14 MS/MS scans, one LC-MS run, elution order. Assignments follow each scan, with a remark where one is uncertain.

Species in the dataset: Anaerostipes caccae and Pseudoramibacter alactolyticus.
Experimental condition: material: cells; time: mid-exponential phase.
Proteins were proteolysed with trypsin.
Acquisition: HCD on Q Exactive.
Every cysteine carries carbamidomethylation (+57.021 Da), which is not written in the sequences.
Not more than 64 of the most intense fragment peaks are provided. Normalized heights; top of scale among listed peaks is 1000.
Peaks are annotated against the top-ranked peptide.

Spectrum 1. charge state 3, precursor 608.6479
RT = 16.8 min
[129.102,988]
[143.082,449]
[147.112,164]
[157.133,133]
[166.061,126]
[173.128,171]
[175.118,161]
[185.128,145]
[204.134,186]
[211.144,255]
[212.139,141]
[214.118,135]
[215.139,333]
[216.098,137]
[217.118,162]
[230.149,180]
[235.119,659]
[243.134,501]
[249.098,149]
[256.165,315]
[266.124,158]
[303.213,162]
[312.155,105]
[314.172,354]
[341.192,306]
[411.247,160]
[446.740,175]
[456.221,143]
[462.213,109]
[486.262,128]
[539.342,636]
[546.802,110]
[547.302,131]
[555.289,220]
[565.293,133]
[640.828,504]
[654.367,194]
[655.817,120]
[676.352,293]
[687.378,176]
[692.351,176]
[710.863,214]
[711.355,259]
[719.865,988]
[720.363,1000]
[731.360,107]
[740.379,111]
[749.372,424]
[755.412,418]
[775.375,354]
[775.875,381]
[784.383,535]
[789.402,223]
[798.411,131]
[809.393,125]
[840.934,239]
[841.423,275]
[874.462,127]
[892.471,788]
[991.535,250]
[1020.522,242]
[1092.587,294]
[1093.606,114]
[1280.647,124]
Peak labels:
ion	m/z
y1	147.112
y2	303.213
y4	539.342
y5	654.367
y6	755.412
y7	892.471
y7^2	446.740
y8	991.535
y9	1092.587
y9^2	546.802
y11	1280.647
y11^2	640.828
y12^2	676.352
y13^2	719.865
y14^2	784.383
y15^2	840.934
b2	143.082
b3	256.165
y1-H2O	129.102
y7-H2O	874.462
y13-H2O^2	710.863
y13-NH3^2	711.355
y14-H2O^2	775.375
y14-NH3^2	775.875
AL-CO internal	157.133
AL internal	185.128
LE-CO internal	215.139
SAG internal	216.098
LE internal	243.134
ALE internal	314.172
y9^2 iso1	547.302
y13^2 iso1	720.363
Best match: AALESAGMTVHTDHVRK with an M+1 precursor (99%)
Mods: none; Residues whose order the peaks leave open: G7-M8, H14-V15

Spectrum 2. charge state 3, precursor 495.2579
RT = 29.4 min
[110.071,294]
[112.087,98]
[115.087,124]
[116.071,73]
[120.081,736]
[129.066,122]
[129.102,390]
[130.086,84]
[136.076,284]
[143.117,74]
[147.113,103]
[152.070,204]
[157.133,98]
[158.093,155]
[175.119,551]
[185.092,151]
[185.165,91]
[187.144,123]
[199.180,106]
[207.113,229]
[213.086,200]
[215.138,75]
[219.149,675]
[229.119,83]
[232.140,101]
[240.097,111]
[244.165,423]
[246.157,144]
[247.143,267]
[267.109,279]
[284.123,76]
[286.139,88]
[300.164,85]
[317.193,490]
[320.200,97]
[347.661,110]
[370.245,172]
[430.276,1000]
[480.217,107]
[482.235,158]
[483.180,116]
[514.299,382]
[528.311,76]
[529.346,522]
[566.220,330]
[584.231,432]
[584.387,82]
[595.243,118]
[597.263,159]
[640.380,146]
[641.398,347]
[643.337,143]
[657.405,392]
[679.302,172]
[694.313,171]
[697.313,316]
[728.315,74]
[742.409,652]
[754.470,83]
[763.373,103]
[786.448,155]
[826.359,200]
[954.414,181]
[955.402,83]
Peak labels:
ion	m/z
y1	175.119
y2	246.157
y3	317.193
y4	430.276
y5	529.346
y6	657.405
y7	786.448
b2	267.109
b4	483.180
b5	584.231
b6	697.313
b7	826.359
b8	954.414
y1-NH3	158.093
y3-NH3	300.164
y6-NH3	640.380
b5-H2O	566.220
b6-H2O	679.302
TL-CO internal	187.144
TL internal	215.138
immonium H	110.071
immonium R-NH3	112.087
Best match: HESETLEQVIAAR with an M+1 precursor (99%)
Mods: none; Residues whose order the peaks leave open: H1-E2, S3-E4

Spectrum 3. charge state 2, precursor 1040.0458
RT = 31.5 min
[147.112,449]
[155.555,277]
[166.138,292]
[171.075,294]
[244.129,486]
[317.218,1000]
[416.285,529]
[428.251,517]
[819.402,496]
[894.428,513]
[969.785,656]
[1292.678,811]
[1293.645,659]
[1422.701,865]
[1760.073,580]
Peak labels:
ion	m/z
y1	147.112
y3	317.218
y4	416.285
y13	1292.678
b2	244.129
b4	428.251
Best match: KDALTQEGSSSPYANIVAVK with an M+1 precursor (90%)
Mods: none; Residues whose order the peaks leave open: K1-D2, A3-L4, T5-E7, G8-I16, A18-V19

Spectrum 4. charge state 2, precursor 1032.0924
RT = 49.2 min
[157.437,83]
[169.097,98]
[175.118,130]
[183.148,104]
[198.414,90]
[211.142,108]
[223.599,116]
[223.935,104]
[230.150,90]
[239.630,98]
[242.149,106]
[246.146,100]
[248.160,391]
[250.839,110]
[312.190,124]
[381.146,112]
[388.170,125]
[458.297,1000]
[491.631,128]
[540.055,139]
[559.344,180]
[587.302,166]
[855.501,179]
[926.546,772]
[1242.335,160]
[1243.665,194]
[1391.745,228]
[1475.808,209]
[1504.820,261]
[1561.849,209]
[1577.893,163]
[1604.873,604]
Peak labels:
ion	m/z
y2	248.160
y4	458.297
y5	559.344
b8	855.501
b9	926.546
b12	1243.665
b15	1604.873
y2-H2O	230.150
AP internal	169.097
PL-CO internal	183.148
PL internal	211.142
ITP internal	312.190
Best match: RGITVNTIAPGYFITPLTK with an M+1 precursor (90%)
Mods: none; Residues whose order the peaks leave open: R1-I8, P10-Y12, F13-I14, P16-L17, T18-K19

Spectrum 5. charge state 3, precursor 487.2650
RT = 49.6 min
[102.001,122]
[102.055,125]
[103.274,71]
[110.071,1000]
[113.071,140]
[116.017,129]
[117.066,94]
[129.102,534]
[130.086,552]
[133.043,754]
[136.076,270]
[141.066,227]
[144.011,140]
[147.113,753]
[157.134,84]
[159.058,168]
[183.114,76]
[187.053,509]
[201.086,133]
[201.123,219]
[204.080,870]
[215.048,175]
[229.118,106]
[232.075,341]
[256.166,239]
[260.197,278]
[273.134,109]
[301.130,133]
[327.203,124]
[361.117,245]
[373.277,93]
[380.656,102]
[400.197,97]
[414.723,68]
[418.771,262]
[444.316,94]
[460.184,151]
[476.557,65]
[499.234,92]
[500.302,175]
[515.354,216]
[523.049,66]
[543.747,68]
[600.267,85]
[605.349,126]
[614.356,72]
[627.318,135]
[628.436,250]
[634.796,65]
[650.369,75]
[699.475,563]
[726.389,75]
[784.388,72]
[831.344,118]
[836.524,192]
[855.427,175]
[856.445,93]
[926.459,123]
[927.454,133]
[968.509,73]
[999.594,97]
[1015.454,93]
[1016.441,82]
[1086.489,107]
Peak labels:
ion	m/z
y1	147.113
y2	260.197
y3	373.277
y4	444.316
y5	515.354
y6	628.436
y7	699.475
y8	836.524
y8^2	418.771
y9	999.594
y9^2	500.302
y11^2	614.356
b2	232.075
b3	361.117
b4	460.184
b6^2	380.656
b7	831.344
b9	1015.454
b10	1086.489
b10^2	543.747
y1-H2O	129.102
y1-NH3	130.086
y11-H2O^2	605.349
b9-H2O^2	499.234
a1	133.043
a2	204.080
AE internal	201.086
EV-CO internal	201.123
EV internal	229.118
ALA internal	256.166
YH-CO internal	273.134
YH internal	301.130
ALAA internal	327.203
VYH internal	400.197
immonium E	102.055
immonium H	110.071
immonium Y	136.076
Best match: CAEVYHALAALLK with an M+1 precursor (99%)
Mods: only the fixed ones; Residues whose order the peaks leave open: C1-A2

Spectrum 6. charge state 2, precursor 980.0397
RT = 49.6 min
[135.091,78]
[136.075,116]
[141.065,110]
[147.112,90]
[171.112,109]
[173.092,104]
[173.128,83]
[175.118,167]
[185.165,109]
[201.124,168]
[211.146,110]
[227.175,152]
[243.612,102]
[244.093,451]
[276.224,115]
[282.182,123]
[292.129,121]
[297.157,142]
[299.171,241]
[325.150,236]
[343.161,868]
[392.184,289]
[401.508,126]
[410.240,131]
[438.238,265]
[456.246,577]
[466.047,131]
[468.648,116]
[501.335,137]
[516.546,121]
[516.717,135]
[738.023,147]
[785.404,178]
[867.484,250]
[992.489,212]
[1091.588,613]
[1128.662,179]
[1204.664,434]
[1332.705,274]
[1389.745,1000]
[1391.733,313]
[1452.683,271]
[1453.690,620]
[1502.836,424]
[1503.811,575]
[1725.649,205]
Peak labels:
ion	m/z
y1	175.118
y11	1091.588
y12	1204.664
y13	1332.705
y14	1389.745
y15	1502.836
b2	244.093
b3	343.161
b4	456.246
b8	867.484
b3-H2O	325.150
b4-H2O	438.238
IG internal	171.112
II internal	227.175
IPA internal	282.182
IGQ internal	299.171
immonium Y	136.075
Best match: ENVIIGQLIPAGTGVGTYR with an M+1 precursor (90%)
Mods: none; Residues whose order the peaks leave open: E1-N2, I9-Y18

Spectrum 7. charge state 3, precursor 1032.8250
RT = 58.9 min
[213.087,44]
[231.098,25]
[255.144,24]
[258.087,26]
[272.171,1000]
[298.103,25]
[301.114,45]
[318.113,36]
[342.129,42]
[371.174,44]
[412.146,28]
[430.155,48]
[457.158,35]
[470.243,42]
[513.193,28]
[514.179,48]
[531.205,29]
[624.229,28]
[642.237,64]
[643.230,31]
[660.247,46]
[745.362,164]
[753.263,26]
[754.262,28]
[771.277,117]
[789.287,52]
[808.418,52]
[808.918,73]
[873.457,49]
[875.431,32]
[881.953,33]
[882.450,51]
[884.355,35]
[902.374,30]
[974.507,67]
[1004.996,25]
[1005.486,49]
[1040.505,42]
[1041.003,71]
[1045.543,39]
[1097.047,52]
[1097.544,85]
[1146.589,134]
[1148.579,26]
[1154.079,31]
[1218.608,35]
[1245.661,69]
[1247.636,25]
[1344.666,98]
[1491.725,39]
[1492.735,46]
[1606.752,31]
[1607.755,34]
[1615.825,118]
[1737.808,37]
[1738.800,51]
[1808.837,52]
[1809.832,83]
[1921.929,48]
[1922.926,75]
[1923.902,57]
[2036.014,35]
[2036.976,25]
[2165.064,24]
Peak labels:
ion	m/z
y2	272.171
y6	745.362
y7	873.457
y8	974.507
y9	1045.543
y10	1146.589
y11	1245.661
y14	1615.825
y14^2	808.418
y15^2	881.953
y18^2	1040.505
y19^2	1097.047
b2	231.098
b6	660.247
b7	789.287
b8	902.374
y2-NH3	255.144
b2-H2O	213.087
b3-H2O	342.129
b4-H2O	457.158
b5-H2O	514.179
b6-H2O	642.237
b7-H2O	771.277
DGQ internal	301.114
AMD internal	318.113
PCL internal	371.174
EDGQ internal	430.155
PCLV internal	470.243
y14^2 iso1	808.918
y15^2 iso1	882.450
y18^2 iso1	1041.003
y19^2 iso1	1097.544
Best match: ETEDGQEILAMDFPCLVTATKPNFDPR with an M+2 precursor (99%)
Mods: only the fixed ones; Residues whose order the peaks leave open: E1-T2, E3-Q6, A10-D12, P14-L16, P22-D25, P26-R27

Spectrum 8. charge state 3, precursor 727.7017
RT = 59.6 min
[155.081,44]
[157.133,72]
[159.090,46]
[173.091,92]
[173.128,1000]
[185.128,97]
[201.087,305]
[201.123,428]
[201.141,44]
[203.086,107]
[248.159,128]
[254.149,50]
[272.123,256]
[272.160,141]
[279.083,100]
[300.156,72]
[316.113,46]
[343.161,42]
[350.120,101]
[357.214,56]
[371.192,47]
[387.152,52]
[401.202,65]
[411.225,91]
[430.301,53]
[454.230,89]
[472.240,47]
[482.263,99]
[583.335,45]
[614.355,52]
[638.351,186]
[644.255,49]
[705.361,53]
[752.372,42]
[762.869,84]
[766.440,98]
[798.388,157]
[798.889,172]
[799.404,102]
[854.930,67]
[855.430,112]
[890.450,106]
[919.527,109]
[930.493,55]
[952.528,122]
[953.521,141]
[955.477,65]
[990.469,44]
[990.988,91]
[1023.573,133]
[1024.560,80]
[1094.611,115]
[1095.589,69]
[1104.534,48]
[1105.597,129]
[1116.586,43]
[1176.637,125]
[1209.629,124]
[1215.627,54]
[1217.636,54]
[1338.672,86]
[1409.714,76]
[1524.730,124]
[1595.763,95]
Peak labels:
ion	m/z
y2	248.159
y3	411.225
y4	482.263
y6	638.351
y7	766.440
y8	952.528
y9	1023.573
y10	1094.611
y11	1209.629
y12	1338.672
y13	1409.714
y13^2	705.361
y14	1524.730
y14^2	762.869
y15	1595.763
y15^2	798.388
y16^2	854.930
y17^2	890.450
b2	201.123
b3	272.160
b4	401.202
b5	472.240
b3-H2O	254.149
b5-H2O	454.230
a2	173.128
IA-CO internal	157.133
AE-CO internal	173.091
IA internal	185.128
AE internal	201.087
AEA internal	272.123
LAD internal	300.156
DAE internal	316.113
ALAD internal	371.192
ADAE internal	387.152
immonium W	159.090
y15^2 iso1	798.889
y16^2 iso1	855.430
Best match: SIAEALADAEDAAWKGVAYTK with an M+1 precursor (99%)
Mods: none; Residues whose order the peaks leave open: S1-I2, G16-V17, T20-K21

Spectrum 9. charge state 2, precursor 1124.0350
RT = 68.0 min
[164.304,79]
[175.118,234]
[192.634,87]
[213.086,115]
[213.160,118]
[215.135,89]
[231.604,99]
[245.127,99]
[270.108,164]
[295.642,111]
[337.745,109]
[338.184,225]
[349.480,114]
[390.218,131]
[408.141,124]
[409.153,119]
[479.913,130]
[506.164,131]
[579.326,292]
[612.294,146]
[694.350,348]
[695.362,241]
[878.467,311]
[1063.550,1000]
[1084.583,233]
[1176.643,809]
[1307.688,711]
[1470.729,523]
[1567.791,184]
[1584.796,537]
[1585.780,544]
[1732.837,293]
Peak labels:
ion	m/z
y1	175.118
y2	338.184
y4	579.326
y5	694.350
y7	878.467
y9	1063.550
y10	1176.643
y11	1307.688
y12	1470.729
y13	1584.796
PD internal	213.086
GPD internal	270.108
NYM internal	409.153
Best match: MNGPDFNYMLGQAIDQIYR with an M+1 precursor (45%); alternatively MNGPDFN[Deamidated]YMLGQAIDQIYR (35%); alternatively MN[Deamidated]GPDFNYMLGQAIDQIYR (15%)
The extra dalton could be deamidation or an isotope peak.

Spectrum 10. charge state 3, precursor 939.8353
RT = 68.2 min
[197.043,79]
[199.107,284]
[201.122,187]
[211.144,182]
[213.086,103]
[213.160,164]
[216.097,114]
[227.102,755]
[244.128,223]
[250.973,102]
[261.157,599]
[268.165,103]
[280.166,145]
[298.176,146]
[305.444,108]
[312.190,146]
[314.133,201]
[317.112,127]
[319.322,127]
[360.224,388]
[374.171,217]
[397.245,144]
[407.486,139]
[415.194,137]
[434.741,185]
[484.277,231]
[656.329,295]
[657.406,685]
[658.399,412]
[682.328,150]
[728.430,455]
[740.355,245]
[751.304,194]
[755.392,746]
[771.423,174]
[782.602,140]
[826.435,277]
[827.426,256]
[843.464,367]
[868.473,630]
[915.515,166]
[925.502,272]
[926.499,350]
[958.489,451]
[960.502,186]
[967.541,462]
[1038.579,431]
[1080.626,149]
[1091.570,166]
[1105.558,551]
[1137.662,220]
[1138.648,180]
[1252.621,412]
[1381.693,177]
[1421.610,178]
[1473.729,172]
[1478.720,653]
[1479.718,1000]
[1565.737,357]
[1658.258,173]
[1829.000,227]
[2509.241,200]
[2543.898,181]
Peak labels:
ion	m/z
y2	261.157
y3	360.224
y6	657.406
y7	728.430
y8	843.464
y9	958.489
y10	1105.558
y11	1252.621
y13	1478.720
y14	1565.737
b3	268.165
b9	826.435
b10	925.502
b11	1038.579
b12	1137.662
y2-NH3	244.128
y12-H2O^2	682.328
GSA internal	216.097
LSP-H2O internal	280.166
LSP internal	298.176
PLT internal	312.190
SPE internal	314.133
PEF internal	374.171
VLSP internal	397.245
b10 iso1	926.499
y13 iso1	1479.718
Best match: VAPLTGSAEVLVLSPEFFDDAPSIVNK with an M+2 precursor (99%)
Mods: none; Residues whose order the peaks leave open: V1-P3, L4-E9, P15-E16, P22-I24, N26-K27

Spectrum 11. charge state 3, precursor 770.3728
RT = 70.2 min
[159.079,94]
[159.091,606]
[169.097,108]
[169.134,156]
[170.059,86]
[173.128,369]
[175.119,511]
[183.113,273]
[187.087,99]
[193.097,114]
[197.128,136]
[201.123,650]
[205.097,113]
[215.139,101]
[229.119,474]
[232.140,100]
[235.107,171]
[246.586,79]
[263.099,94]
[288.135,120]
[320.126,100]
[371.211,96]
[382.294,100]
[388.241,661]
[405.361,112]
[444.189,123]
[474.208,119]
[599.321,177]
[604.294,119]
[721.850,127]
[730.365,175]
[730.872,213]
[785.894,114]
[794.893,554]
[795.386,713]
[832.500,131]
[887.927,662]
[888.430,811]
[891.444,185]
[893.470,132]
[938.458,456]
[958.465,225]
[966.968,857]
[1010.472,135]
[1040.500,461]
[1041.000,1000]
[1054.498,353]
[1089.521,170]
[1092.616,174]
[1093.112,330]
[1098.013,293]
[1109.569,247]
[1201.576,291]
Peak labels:
ion	m/z
y1	175.119
y3	388.241
y11^2	730.365
y12^2	794.893
y13^2	887.927
y14^2	938.458
y15^2	966.968
y16^2	1040.500
y17^2	1098.013
b2	229.119
y3-NH3	371.211
y5-NH3	599.321
y7-NH3	891.444
y8-NH3	1054.498
y9-NH3	1201.576
y11-NH3^2	721.850
y12-H2O^2	785.894
y15-NH3^2	958.465
a2	201.123
FG internal	205.097
TW internal	288.135
DFG internal	320.126
WEQ internal	444.189
immonium W	159.091
y11^2 iso1	730.872
y13^2 iso1	888.430
y16^2 iso1	1041.000
Best match: LDFGTWEQIFYYELDGRR with an M+1 precursor (99%)
Mods: none; Residues whose order the peaks leave open: Q8-D15, G16-R17

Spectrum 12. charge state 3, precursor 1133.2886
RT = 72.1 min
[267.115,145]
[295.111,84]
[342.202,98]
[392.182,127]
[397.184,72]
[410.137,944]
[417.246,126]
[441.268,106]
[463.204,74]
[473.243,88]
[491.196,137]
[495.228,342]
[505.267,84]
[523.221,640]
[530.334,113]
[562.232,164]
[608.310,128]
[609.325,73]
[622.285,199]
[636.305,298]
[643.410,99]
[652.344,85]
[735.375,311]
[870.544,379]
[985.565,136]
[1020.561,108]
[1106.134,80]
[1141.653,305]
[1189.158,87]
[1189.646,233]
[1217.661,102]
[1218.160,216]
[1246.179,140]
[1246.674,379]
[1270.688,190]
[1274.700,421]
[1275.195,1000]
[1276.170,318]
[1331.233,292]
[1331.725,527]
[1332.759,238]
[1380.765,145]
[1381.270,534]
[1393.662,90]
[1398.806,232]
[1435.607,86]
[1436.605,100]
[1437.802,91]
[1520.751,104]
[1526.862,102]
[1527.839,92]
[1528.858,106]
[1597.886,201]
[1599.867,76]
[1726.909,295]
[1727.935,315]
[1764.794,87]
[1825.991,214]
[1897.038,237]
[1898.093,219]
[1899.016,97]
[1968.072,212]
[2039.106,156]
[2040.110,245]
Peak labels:
ion	m/z
y3	417.246
y4	530.334
y5	643.410
y7	870.544
y8	985.565
y10	1141.653
y11	1270.688
y12	1398.806
y13	1526.862
y14	1597.886
y15	1726.909
y16	1825.991
y17	1897.038
y18	1968.072
y19	2039.106
y23^2	1189.158
y24^2	1217.661
y25^2	1246.179
y26^2	1274.700
y27^2	1331.233
y28^2	1380.765
b2	295.111
b3	410.137
b4	523.221
b5	636.305
b6	735.375
a2	267.115
a4	495.228
a5	608.310
DII internal	342.202
YDI internal	392.182
DIIV internal	441.268
YDII internal	505.267
y24^2 iso1	1218.160
y25^2 iso1	1246.674
y26^2 iso1	1275.195
y27^2 iso1	1331.725
y28^2 iso1	1381.270
y19 iso1	2040.110
Best match: MYDIIVIGGGPAGLAAAVEAQKEGVDNILILER with an M+2 precursor (99%)
Mods: none; Residues whose order the peaks leave open: M1-Y2, P11-L14, G24-V25, N27-I28, L31-R33

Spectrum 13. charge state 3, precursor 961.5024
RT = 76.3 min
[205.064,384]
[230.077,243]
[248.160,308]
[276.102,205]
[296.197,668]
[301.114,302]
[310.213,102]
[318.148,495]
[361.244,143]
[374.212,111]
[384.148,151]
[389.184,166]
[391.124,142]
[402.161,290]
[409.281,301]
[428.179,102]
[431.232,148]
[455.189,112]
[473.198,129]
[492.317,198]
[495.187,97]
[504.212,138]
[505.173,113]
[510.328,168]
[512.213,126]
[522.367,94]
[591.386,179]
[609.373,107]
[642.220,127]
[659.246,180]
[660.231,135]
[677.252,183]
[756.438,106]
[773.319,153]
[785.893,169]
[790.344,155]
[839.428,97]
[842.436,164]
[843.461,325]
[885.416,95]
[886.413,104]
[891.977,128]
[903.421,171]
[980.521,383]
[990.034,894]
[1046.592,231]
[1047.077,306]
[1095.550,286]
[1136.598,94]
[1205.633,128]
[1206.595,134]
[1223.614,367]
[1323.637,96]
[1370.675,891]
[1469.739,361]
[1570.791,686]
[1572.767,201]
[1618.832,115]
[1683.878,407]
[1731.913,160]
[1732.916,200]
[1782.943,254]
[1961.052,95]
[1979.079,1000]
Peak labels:
ion	m/z
y2	248.160
y3	361.244
y6	756.438
y7	843.461
y8	980.521
y9	1095.550
y10	1223.614
y11	1370.675
y12	1469.739
y13	1570.791
y13^2	785.893
y14	1683.878
y14^2	842.436
y15	1782.943
y15^2	891.977
y17	1979.079
y17^2	990.034
y18^2	1046.592
b4	402.161
b5	473.198
b7	677.252
b8	790.344
b9	903.421
y10-NH3	1206.595
y17-H2O	1961.052
b4-H2O	384.148
b5-H2O	455.189
b6-H2O	512.213
b7-H2O	659.246
b7-NH3	660.231
b8-NH3	773.319
b9-CH4SO	839.428
b9-H2O	885.416
GM[Oxidation] internal	205.064
ND internal	230.077
AGM[Oxidation] internal	276.102
PVV internal	296.197
AND internal	301.114
IPV internal	310.213
GM[Oxidation]I internal	318.148
M[Oxidation]II internal	374.212
AGM[Oxidation]I internal	389.184
IPVV internal	409.281
GM[Oxidation]II internal	431.232
PVVIT internal	510.328
b9-H2O iso1	886.413
Best match: TANDAGM[Oxidation]IIPVVITVFQDHSFTFITK with an M+1 precursor (99%)
Mods: oxidation on M7; Residues whose order the peaks leave open: T1-D4, G6-M7, P10-V11, F21-F23, T25-K26

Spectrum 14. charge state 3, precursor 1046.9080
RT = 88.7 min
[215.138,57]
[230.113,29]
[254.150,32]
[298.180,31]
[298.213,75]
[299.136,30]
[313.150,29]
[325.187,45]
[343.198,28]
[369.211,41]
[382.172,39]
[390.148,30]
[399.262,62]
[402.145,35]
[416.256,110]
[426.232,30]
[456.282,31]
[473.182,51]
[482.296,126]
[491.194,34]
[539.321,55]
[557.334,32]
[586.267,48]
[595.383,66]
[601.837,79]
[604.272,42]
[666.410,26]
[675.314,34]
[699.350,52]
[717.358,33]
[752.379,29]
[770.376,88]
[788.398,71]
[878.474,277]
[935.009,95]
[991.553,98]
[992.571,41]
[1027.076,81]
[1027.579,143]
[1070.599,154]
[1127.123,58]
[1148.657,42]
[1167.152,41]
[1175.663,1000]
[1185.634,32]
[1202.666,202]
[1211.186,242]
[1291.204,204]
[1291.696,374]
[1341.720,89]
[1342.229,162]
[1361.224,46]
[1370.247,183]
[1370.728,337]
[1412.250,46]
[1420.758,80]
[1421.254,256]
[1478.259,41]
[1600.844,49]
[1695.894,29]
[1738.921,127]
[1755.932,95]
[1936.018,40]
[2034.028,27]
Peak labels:
ion	m/z
y4	416.256
y11	1202.666
y11^2	601.837
y16	1755.932
y16^2	878.474
y17^2	935.009
y18^2	991.553
y19^2	1027.076
y20^2	1070.599
y21^2	1127.123
y22^2	1175.663
y23^2	1211.186
y24^2	1291.204
y25^2	1341.720
y26^2	1370.247
y27^2	1420.758
b3	298.213
b4	399.262
b5	456.282
b6	557.334
b7	717.358
b8	788.398
b19	1936.018
y11-NH3	1185.634
y16-NH3	1738.921
y22-NH3^2	1167.152
y26-H2O^2	1361.224
y27-NH3^2	1412.250
b6-H2O	539.321
b7-H2O	699.350
b8-H2O	770.376
LT internal	215.138
APLS internal	369.211
PLSAL internal	482.296
PLSALI internal	595.383
y19^2 iso1	1027.579
y24^2 iso1	1291.696
y25^2 iso1	1342.229
y27^2 iso1	1421.254
Best match: ALLTGTCAPLSALIPEVIDALAPYRDLAGR with an M+1 precursor (90%)
Mods: only the fixed ones; Residues whose order the peaks leave open: A1-L3, P15-D19, A20-D26, L27-R30